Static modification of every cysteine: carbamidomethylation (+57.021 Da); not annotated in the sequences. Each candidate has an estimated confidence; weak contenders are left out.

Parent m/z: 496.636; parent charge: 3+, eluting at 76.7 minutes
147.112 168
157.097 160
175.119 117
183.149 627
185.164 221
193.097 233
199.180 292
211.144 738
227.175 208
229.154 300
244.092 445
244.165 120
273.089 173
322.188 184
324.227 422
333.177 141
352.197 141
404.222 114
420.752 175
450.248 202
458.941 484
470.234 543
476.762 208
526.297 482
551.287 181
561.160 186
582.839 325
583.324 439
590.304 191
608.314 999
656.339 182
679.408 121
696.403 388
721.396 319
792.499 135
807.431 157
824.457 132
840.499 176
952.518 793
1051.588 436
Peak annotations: 952.52 is y9 | 211.14 is b2 | 183.15 is a2 | 470.23 is y4 | 458.94 is y13+++ | 526.30 is y10++ | 583.32 is y5 | 1051.59 is y10 | 324.23 is b3 | 696.40 is y6 | 582.84 is y11++ | 199.18 is int LI-CO | 227.18 is int LI | 476.76 is y9++ | 322.19 is int IHA | 147.11 is y1 | 157.10 is int VG | 807.43 is y7-NH3 | 333.18 is y3 | 792.50 is b8 | 824.46 is y7 | 404.22 is y7-NH3++
ID: LPLIVGAQLIHADK [secure, 99%]
Elemental formula: C69H118N18O18 | Theoretical neutral mass: 1486.8871 Da | Bonds covered: 11 of 13 | Source protein: Heterochromatin protein 1-binding protein 3 (HP1BP3, Q5SSJ5)

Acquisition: Derived from Homo sapiens. The study asks how much of the proteome change seen in cell-cycle-arrested human NB4 myeloid leukemia cells reflects arrest-specific stress rather than normal cell cycle regulation. Cells were arrested in G0/G1 by serum starvation, in S phase by hydroxyurea or in G2 by the CDK1 inhibitor RO-3306, in triplicate. Label-free proteomes were compared with each other and with an earlier elutriation dataset. These are HCD spectra.